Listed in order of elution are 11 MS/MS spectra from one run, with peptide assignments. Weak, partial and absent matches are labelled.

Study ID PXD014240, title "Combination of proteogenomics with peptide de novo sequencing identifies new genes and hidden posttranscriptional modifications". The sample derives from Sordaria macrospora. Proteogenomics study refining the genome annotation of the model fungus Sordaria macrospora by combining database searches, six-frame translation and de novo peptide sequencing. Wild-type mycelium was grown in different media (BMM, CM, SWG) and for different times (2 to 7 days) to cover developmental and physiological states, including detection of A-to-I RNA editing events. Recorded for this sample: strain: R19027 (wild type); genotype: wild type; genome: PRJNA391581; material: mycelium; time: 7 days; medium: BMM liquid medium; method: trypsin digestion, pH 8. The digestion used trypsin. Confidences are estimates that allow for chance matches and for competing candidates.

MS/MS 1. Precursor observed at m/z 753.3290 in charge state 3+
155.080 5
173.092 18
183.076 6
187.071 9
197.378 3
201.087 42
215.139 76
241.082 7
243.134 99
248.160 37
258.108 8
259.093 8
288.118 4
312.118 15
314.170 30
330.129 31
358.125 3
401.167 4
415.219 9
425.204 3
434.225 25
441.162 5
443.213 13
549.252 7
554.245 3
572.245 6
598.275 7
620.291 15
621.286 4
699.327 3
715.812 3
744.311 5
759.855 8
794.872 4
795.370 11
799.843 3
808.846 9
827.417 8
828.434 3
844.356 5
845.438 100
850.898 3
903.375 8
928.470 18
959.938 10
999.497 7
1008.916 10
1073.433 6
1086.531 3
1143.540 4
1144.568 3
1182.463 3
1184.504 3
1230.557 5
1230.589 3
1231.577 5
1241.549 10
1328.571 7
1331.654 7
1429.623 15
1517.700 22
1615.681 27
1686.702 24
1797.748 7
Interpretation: LEAEEAGETSGSAT[Phospho]PKADGETK
Confidence: very likely, 95%
Share of listed intensity explained: 84%; Source protein: Nuclear segregation protein (SMACR_01685, A0A8S9A1Y0); Observed mass: 2256.965 Da
Fragment annotation:
y2+ 248.160
y4+ 434.225
y5+ 549.252
y6+ 620.291
y8+ 845.438
y11+ 1184.504
y12+ 1241.549
y13+ 1328.571
y14+ 1429.623
y16+ 1615.681
y17+ 1686.702
b2+ 243.134
b3+ 314.170
b4+ 443.213
y8-H2O+ 827.417
y9-H3PO4+ 928.470
y10-H3PO4+ 999.497
y11-H3PO4+ 1086.531
y13-H3PO4+ 1230.589
y14-H3PO4+ 1331.654
y16-H3PO4+ 1517.700
y16-NH3++ 799.843
y17-H3PO4++ 794.872
y18-H2O+ 1797.748
b4-H2O+ 425.204
b5-H2O+ 554.245
a2+ 215.139
a4+ 415.219
int. EA-CO 173.092
int. EA-H2O 183.076
int. GE 187.071
int. EA 201.087
int. EE-H2O 241.082
int. EAG 258.108
int. EE 259.093
int. GET 288.118
int. EAE-H2O 312.118
int. EAE 330.129
int. AEEA 401.167

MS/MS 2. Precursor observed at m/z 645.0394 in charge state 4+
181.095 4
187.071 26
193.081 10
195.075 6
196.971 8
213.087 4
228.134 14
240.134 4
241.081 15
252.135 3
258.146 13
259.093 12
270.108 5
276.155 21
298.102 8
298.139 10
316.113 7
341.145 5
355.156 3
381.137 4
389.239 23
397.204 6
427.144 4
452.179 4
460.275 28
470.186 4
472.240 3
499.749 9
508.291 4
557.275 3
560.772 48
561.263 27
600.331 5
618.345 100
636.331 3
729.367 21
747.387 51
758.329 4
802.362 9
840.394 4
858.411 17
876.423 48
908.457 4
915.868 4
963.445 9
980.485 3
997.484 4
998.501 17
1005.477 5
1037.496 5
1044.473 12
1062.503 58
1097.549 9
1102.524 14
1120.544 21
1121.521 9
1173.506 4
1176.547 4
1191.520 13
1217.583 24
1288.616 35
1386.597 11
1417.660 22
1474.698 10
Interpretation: LKEHGANGTET[Phospho]PAEGEEEGTALEK
Confidence: near certain, 98%
Share of listed intensity explained: 78%; Source protein: dynamin GTPase (SMACR_08468, A0A8S8ZH50); Observed mass: 2576.128 Da
Fragment annotation:
y2+ 276.155
y3+ 389.239
y4+ 460.275
y6+ 618.345
y7+ 747.387
y8+ 876.423
y9+ 1005.477
y10+ 1062.503
y11+ 1191.520
b4+ 508.291
b9+ 908.457
b10+ 1037.496
b13+ 1386.597
b14++ 758.329
b17++ 915.868
y2-H2O+ 258.146
y6-H2O+ 600.331
y7-H2O+ 729.367
y8-H2O+ 858.411
y10-H2O+ 1044.473
y11-H2O+ 1173.506
b11-H3PO4+ 1120.544
b11-H3PO4++ 560.772
b12-H3PO4+ 1217.583
b13-H3PO4+ 1288.616
b14-H3PO4+ 1417.660
b15-H3PO4+ 1474.698
b16-H3PO4++ 802.362
b22-H3PO4++ 1102.524
int. EG 187.071
int. EE-H2O 241.081
int. EE 259.093
int. EGE-H2O 298.102
int. PAE 298.139
int. EGE 316.113

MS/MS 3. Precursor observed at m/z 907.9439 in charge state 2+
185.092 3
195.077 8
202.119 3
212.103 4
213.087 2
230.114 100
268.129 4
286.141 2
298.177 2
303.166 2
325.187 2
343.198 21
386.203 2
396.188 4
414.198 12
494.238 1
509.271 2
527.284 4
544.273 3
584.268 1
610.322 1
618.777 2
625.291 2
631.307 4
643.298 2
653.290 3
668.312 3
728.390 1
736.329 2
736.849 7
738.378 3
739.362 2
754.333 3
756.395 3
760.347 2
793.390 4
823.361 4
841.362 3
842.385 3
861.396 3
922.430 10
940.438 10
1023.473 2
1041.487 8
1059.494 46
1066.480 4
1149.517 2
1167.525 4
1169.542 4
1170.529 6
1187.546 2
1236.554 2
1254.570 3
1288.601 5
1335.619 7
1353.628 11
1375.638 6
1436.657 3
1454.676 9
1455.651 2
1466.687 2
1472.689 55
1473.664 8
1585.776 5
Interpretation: TQLPSTQPTTESHTSVT
Confidence: near certain, 99%
Share of listed intensity explained: 76%; Source protein: BTB domain-containing protein (SMACR_07310, A0A8S8ZHR1); Observed mass: 1813.873 Da; Specificity: one end was not made by the enzyme
Fragment annotation:
y5+ 544.273
y6+ 631.307
y7+ 760.347
y8+ 861.396
y10+ 1059.494
y11+ 1187.546
y12+ 1288.601
y13+ 1375.638
y14+ 1472.689
y14++ 736.849
y15+ 1585.776
y15++ 793.390
b2+ 230.114
b3+ 343.198
b5+ 527.284
b7+ 756.395
y10-H2O+ 1041.487
y11-H2O+ 1169.542
y11-NH3+ 1170.529
y14-H2O+ 1454.676
y14-NH3+ 1455.651
b2-H2O+ 212.103
b2-NH3+ 213.087
b3-H2O+ 325.187
b5-H2O+ 509.271
b6-H2O+ 610.322
b7-H2O+ 738.378
b7-NH3+ 739.362
a2+ 202.119
a7+ 728.390
int. PS 185.092
int. PST-H2O 268.129
int. PST 286.141
int. LPS 298.177
int. PSTQ 414.198
int. PTTESH 653.290

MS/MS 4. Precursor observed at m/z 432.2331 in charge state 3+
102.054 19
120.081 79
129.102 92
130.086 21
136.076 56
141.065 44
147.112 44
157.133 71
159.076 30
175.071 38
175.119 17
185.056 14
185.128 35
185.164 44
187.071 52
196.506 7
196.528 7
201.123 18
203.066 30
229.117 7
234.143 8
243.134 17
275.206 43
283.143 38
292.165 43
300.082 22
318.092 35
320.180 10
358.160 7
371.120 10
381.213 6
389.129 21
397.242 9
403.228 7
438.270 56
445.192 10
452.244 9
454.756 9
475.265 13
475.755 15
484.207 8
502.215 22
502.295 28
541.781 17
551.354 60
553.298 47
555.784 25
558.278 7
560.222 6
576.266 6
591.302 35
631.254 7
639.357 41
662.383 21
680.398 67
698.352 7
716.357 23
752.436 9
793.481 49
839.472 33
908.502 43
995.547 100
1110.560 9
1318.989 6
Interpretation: IADSDLEIYKK
Confidence: near certain, 99%
Share of listed intensity explained: 69%; Source protein: Dipeptidyl peptidase 3 (SMACR_04358, A0A8S9A2N1); Observed mass: 1293.677 Da; Specificity: one end was not made by the enzyme
Fragment annotation:
y1+ 147.112
y2+ 275.206
y3+ 438.270
y4+ 551.354
y5+ 680.398
y6+ 793.481
y6++ 397.242
y7+ 908.502
y7++ 454.756
y8+ 995.547
y9+ 1110.560
y9++ 555.784
y10++ 591.302
b2+ 185.128
b5+ 502.215
y1-H2O+ 129.102
y1-NH3+ 130.086
y5-H2O+ 662.383
b5-H2O+ 484.207
a2+ 157.133
int. AD-CO 159.076
int. DS-CO 175.071
int. DS-H2O 185.056
int. AD 187.071
int. DL-CO 201.123
int. DS 203.066
int. DL 229.117
int. LE 243.134
int. YK 292.165
int. DSD-H2O 300.082
int. DSD 318.092
int. DLE 358.160
int. ADSD 389.129
int. SDLE 445.192
imm E 102.054
imm Y 136.076

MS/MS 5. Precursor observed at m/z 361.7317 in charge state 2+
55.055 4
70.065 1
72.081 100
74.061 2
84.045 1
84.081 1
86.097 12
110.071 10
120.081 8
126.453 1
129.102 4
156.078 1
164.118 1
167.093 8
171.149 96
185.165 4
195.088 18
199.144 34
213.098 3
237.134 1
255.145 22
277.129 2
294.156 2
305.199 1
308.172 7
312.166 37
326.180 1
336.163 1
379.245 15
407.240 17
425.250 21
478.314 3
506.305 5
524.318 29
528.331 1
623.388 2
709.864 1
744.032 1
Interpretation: VVVIGHV
Confidence: near certain, 99%
Share of listed intensity explained: 87%; Observed mass: 721.449 Da; Specificity: one end was not made by the enzyme
Fragment annotation:
y2+ 255.145
y3+ 312.166
y4+ 425.250
y5+ 524.318
y6+ 623.388
b2+ 199.144
y2-H2O+ 237.134
y3-H2O+ 294.156
y4-H2O+ 407.240
a2+ 171.149
int. GH-CO 167.093
int. GH 195.088
int. IGH 308.172
imm V 72.081
imm L/I 86.097
imm H 110.071

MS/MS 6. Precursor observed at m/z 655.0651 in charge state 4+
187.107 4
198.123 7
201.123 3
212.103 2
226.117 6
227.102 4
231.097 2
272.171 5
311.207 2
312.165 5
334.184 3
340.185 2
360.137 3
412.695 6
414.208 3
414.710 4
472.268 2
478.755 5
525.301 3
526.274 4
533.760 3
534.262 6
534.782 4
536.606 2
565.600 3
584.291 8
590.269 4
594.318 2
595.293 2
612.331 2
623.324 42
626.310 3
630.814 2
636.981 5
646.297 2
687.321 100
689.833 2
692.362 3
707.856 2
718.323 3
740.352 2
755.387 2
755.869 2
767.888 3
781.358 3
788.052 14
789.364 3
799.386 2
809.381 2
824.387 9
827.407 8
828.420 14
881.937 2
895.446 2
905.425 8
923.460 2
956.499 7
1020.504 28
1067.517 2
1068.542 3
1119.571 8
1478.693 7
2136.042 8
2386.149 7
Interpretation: VSS[Phospho]KIDVSDKTEEVPVHPGM[Oxidation]NPR
Confidence: very likely, 85%
Close rivals: VS[Phospho]SKIDVSDKTEEVPVHPGM[Oxidation]NPR, long shot, 5%
Share of listed intensity explained: 61%; Source protein: Uncharacterized protein (SMACR_08204, A0A8S8ZES2); Observed mass: 2616.231 Da
Fragment annotation for the first candidate:
y2+ 272.171
y5+ 590.269
y6+ 687.321
y7+ 824.387
y7++ 412.695
y8+ 923.460
y9+ 1020.504
y10+ 1119.571
y13+ 1478.693
y19+ 2136.042
y19++ 1068.542
y20+++ 755.387
b2+ 187.107
b5+ 595.293
b7+ 809.381
b14++ 799.386
b15+++ 565.600
y5-CH4SO+ 526.274
y6-CH4SO+ 623.324
y9-CH4SO+ 956.499
b6-H3PO4+ 612.331
b20-H3PO4++ 1067.517
int. NP 212.103
int. TE 231.097
int. TEE 360.137

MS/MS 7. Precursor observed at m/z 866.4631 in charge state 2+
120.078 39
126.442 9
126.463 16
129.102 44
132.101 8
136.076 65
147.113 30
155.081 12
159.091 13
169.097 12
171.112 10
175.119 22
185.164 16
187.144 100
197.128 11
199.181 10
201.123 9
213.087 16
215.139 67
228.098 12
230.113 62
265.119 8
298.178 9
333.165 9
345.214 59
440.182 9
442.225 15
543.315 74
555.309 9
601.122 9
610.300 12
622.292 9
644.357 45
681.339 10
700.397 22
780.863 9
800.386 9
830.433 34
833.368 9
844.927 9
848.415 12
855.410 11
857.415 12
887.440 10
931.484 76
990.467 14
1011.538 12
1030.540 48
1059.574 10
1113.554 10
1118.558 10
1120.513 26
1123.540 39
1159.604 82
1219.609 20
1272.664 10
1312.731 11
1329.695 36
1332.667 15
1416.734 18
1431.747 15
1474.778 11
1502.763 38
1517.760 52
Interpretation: TITSGLEVTWTPTPTK
Confidence: near certain, 99%
Share of listed intensity explained: 55%; Source protein: Catalase-peroxidase (katG, A0A8S8ZXI8); Observed mass: 1730.912 Da; Specificity: one end was not made by the enzyme
Fragment annotation:
y1+ 147.113
y3+ 345.214
y5+ 543.315
y6+ 644.357
y7+ 830.433
y8+ 931.484
y9+ 1030.540
y10+ 1159.604
y11+ 1272.664
y12+ 1329.695
y13+ 1416.734
y14+ 1517.760
b2+ 215.139
y1-H2O+ 129.102
b2-H2O+ 197.128
b3-H2O+ 298.178
b5-H2O+ 442.225
b6-H2O+ 555.309
a2+ 187.144
int. GL 171.112
int. VT 201.123
imm W 159.091

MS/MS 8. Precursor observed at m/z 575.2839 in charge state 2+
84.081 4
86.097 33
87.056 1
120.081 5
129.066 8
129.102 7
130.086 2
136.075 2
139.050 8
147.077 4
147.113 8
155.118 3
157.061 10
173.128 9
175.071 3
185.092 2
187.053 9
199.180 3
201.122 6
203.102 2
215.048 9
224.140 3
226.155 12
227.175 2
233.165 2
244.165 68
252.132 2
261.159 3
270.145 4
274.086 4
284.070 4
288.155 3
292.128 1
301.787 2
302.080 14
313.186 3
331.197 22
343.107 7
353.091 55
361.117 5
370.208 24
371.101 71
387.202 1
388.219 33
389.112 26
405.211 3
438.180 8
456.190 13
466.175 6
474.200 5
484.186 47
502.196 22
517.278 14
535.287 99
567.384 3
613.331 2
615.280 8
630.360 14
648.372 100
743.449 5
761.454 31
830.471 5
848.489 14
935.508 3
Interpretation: C[Pyro-carbamidomethyl]ASSLLFGSPK
Confidence: likely, 75%
Observed mass: 1148.553 Da
Fragment annotation:
y1+ 147.113
y2+ 244.165
y3+ 331.197
y4+ 388.219
y5+ 535.287
y6+ 648.372
y7+ 761.454
y8+ 848.489
b2+ 215.048
b3+ 302.080
b4+ 389.112
b5+ 502.196
b6+ 615.280
y1-H2O+ 129.102
y1-NH3+ 130.086
y2-H2O+ 226.155
y3-H2O+ 313.186
y4-H2O+ 370.208
y5-H2O+ 517.278
y6-H2O+ 630.360
y7-H2O+ 743.449
y8-H2O+ 830.471
b3-H2O+ 284.070
b4-H2O+ 371.101
b5-H2O+ 484.186
a2+ 187.053
a3+ 274.086
a4+ 361.117
a5+ 474.200
int. SS-CO 147.077
int. SS-H2O 157.061
int. SL-CO 173.128
int. SS 175.071
int. SP 185.092
int. LL-CO 199.180
int. SL 201.122
int. LL 227.175
int. LF-CO 233.165
int. LF 261.159
int. SSL-H2O 270.145
int. SSL 288.155
int. FGS 292.128
int. LFGS 405.211
imm K-NH3 84.081
imm L/I 86.097
imm F 120.081

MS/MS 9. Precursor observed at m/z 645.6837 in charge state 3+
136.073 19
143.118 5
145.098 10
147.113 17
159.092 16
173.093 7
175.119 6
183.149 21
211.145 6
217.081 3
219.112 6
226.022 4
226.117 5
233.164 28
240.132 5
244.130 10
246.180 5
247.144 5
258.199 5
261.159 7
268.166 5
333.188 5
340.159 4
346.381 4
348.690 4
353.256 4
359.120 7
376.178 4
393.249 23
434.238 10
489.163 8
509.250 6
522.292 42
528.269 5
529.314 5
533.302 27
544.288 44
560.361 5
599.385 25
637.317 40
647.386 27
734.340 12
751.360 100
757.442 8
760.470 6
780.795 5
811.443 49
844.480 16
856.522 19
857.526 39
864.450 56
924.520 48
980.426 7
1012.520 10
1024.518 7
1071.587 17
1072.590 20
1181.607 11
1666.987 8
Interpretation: KWTQPLGLFINN[Deamidated]EFVK
Confidence: near certain, 98%
Share of listed intensity explained: 63%; Source protein: aldehyde dehydrogenase (NAD(+)) (SMACR_06449, A0A8S8ZH80); Observed mass: 1934.029 Da
Fragment annotation:
y1+ 147.113
y2+ 246.180
y3+ 393.249
y4+ 522.292
y5+ 637.317
y6+ 751.360
y6++ 376.178
y7+ 864.450
y10+ 1181.607
b4+ 544.288
b7+ 811.443
b8+ 924.520
b9+ 1071.587
y6-NH3+ 734.340
int. PL-CO 183.149
int. PL 211.145
int. QP 226.117
int. LF-CO 233.164
int. FV 247.144
int. LF 261.159
int. PLG 268.166
int. NN[Deamidated]E 359.120
imm W 159.092
b9+ iso1 1072.590

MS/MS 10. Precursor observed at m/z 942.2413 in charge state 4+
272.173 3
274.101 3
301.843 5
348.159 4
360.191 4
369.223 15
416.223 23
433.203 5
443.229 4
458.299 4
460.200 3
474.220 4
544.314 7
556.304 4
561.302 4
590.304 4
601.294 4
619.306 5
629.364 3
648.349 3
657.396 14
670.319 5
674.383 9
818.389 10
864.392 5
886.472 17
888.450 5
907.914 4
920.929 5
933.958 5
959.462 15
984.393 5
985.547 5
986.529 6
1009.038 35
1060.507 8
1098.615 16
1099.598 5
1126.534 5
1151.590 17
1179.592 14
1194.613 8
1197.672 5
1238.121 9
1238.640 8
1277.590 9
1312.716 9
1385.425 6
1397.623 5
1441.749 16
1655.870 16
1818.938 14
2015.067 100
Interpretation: IKTW[Dioxidation]LPYSSALSSGEVPVYTLEDVLVNDIKGPSR
Confidence: long shot, 35%
Observed mass: 3764.936 Da
Fragment annotation:
y4+ 416.223
y5+ 544.314
y6+ 657.396
y8+ 886.472
y9+ 985.547
y10+ 1098.615
y11+ 1197.672
y12+ 1312.716
y13+ 1441.749
y15+ 1655.870
y16+ 1818.938
y18+ 2015.067
b4+ 561.302
b5+ 674.383
b10+ 1179.592
b10++ 590.304
y12-NH3++ 648.349
b15-NH3++ 818.389
int. SGE 274.101
int. PVY 360.191
int. TW[Dioxidation]L 433.203
int. PYSSAL 619.306

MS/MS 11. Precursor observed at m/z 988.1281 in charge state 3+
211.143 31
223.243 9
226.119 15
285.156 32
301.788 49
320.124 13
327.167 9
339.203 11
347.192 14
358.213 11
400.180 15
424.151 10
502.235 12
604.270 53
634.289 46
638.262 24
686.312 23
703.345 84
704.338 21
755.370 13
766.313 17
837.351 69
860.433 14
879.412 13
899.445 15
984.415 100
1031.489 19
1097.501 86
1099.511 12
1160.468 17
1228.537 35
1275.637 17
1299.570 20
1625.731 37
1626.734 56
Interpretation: NAVDFGVPLFM[Oxidation]EPQTAMLFAQC[Carbamidomethyl]MAEK isolated at M+1
Confidence: near certain, 98%
Share of listed intensity explained: 74%; Source protein: Carbamoyl phosphate synthase arginine-specific large chain, mitochondrial (SMACR_04331, A0A8S9A1H8); Observed mass: 2961.362 Da (M+1 peak)
Fragment annotation:
y3+ 347.192
y5+ 638.262
y6+ 766.313
y7+ 837.351
y8+ 984.415
y9+ 1097.501
y10+ 1228.537
y11+ 1299.570
y14+ 1625.731
b3+ 285.156
b4+ 400.180
b6+ 604.270
b7+ 703.345
b7-NH3+ 686.312
int. PL 211.143
int. FM[Oxidation]E 424.151
int. PLFM[Oxidation]E 634.289
y14+ iso1 1626.734